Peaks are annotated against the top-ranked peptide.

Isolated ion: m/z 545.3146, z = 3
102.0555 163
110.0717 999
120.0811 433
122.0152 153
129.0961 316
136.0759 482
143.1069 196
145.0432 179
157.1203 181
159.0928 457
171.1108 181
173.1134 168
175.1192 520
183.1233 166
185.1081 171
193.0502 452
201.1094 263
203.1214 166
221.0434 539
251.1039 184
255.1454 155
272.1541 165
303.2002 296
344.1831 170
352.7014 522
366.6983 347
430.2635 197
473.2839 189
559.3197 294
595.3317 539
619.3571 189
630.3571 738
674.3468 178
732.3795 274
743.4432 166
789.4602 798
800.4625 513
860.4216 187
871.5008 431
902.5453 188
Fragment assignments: [(110.0717, "imm. H"), (789.4602, "y7"), (595.3317, "b5"), (175.1192, "y1"), (120.0811, "imm. F"), (366.6983, "b6++"), (619.3571, "y5"), (902.5453, "y8"), (255.1454, "y2-NH3")]
Matches:
1. RLPNNHIGISFIPR (confidence 90%)
Modified residues: none
Formula: C74H120N24O18
Calculated mass: 1632.9212 Da
Error: +0.4 ppm
Intensity explained: 32%

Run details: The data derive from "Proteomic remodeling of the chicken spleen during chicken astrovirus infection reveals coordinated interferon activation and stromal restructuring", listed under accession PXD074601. Species of origin: Gallus gallus. Conditions of this sample: strain: specific-pathogen-free White Leghorn; material: spleen; time: 4 days post-infection. The proteins underwent trypsin digestion. The data come from Q Exactive.